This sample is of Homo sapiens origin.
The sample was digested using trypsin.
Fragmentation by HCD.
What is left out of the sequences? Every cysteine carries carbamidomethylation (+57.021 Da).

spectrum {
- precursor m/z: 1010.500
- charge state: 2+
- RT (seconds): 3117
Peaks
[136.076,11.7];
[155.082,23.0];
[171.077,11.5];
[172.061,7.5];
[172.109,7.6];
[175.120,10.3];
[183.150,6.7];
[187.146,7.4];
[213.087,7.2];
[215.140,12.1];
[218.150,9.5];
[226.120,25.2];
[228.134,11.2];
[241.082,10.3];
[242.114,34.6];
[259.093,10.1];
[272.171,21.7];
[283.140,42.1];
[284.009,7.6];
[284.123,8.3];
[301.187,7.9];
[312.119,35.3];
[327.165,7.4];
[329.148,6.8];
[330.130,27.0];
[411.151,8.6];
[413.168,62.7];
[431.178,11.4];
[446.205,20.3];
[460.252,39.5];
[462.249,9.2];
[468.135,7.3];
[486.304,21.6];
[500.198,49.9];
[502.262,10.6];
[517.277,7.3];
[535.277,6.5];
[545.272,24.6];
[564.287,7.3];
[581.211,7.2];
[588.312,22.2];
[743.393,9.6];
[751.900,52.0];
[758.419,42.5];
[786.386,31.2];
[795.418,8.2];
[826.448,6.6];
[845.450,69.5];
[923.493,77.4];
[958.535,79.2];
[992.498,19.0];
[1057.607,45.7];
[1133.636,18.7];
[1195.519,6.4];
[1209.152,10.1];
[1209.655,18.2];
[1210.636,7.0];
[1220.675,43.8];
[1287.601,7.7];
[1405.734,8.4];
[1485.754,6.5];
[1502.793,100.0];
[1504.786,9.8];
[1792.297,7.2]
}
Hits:
* [+42.0106]-ESATSPGQYVLSGLQGGQAK 99%
Mods: acetylation on the N-terminus | Calculated mass: 2018.9909 Da | Share of listed intensity explained: 66% | Bonds covered: 14 of 19 | Protein: SHC-transforming protein 4 (SHC4, Q6S5L8) | Protein positions: 550-569 | Species: Homo sapiens | Measured neutral mass: 2018.985 Da
Marked peaks: 218.150 -> y2 +AK, 460.252 -> y5 +GGQ, 588.312 -> y6 +Q, 758.419 -> y8 +GL, 845.450 -> y9 +S, 958.535 -> y10 +L, 1057.607 -> y11 +V, 1220.675 -> y12 +Y, 1405.734 -> y14 +GQ, 1502.793 -> y15 +P, 751.900 -> y15^2+, 795.418 -> y16^2+ +S, 172.061 -> b1 +[+42.0106]-E, 259.093 -> b2 +S, 330.130 -> b3 +A, 431.178 -> b4 +T, 743.393 -> y15-NH3^2+, 241.082 -> b2-H2O, 312.119 -> b3-H2O, 413.168 -> b4-H2O, 500.198 -> b5-H2O, 155.082 -> int(PG), 242.114 -> int(SPG), 283.140 -> int(PGQ), 446.205 -> int(PGQY), 545.272 -> int(PGQYV), 136.076 -> immonium Y